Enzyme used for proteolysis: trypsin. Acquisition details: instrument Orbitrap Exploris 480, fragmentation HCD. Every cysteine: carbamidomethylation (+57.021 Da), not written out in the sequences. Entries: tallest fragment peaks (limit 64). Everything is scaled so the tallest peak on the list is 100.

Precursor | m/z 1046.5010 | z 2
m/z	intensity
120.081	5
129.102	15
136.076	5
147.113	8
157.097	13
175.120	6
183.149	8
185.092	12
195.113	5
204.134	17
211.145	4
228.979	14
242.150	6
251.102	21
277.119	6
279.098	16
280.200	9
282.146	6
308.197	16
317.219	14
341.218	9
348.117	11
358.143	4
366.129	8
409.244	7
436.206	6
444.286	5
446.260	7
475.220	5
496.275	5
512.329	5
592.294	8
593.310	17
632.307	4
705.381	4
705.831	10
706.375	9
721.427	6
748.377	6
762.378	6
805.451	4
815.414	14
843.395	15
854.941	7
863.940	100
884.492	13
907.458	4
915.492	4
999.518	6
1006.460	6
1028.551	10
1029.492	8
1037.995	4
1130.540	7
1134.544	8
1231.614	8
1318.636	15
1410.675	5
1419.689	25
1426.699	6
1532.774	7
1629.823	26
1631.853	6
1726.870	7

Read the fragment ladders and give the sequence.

Precursor at m/z 1046.5010 and 2+, hence neutral mass 2090.987 Da.

y ions, from the C-terminus, starting at water plus a proton (19.018):
y1 147.113: +128.095 = K
y2 204.134: +57.021 = G
y3 317.219: +113.085 = L/I
y4 446.260: +129.041 = E
y6 721.427: +275.167 = a gap consistent with F + K
y7 884.492: +163.065 = Y
y8 999.518: +115.026 = D
y10 1231.614: +232.096 = a gap consistent with M + T
y11 1318.636: +87.022 = S
y12 1419.689: +101.053 = T
y13 1532.774: +113.085 = L/I
y14 1629.823: +97.049 = P
y15 1726.870: +97.047 = P
The last y ion falls 365.12 short of MH+, which corresponds to unidentified residues

Here is the b series, read from the N-terminus and starting from a proton (1.007):
b2 279.098: +278.091 = a gap consistent with D + Y, or F + M, or M + M(+15.99)
b3 366.129: +87.031 = S

Partial sequence: <278.091>SPPLTS<232.096>DY<275.167>ELGK. L = Leu or Ile.

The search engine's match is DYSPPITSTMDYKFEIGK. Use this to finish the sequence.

DY weighs 278.090, for the gap of 278.091.
TM weighs 232.088, for the gap of 232.096.
KF weighs 275.163, for the gap of 275.167.
Its calculated mass is 2090.987 Da, and the precursor gives 2090.987.

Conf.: secure, 99%
Ion assignments: F immonium (120.081) | y1-H2O+ (129.102) | Y immonium (136.076) | y1+ (147.113) | internal-SP-CO (157.097) | internal-PI-CO (183.149) | internal-SP (185.092) | internal-PP (195.113) | y2+ (204.134) | internal-PI (211.145) | a2+ (251.102) | internal-FE (277.119) | b2+ (279.098) | internal-SPP (282.146) | internal-PPI (308.197) | y3+ (317.219) | b3-H2O+ (348.117) | b3+ (366.129) | internal-PPIT (409.244) | y4+ (446.260) | internal-PPITS (496.275) | y6+ (721.427) | y14++ (815.414) | b8-H2O+ (843.395) | y15-H2O++ (854.941) | y15++ (863.940) | y7+ (884.492) | y16++ (907.458) | y8+ (999.518) | prec-NH3++ (1037.995) | y10+ (1231.614) | y11+ (1318.636) | y12+ (1419.689) | y13+ (1532.774) | y14+ (1629.823) | y15+ (1726.870)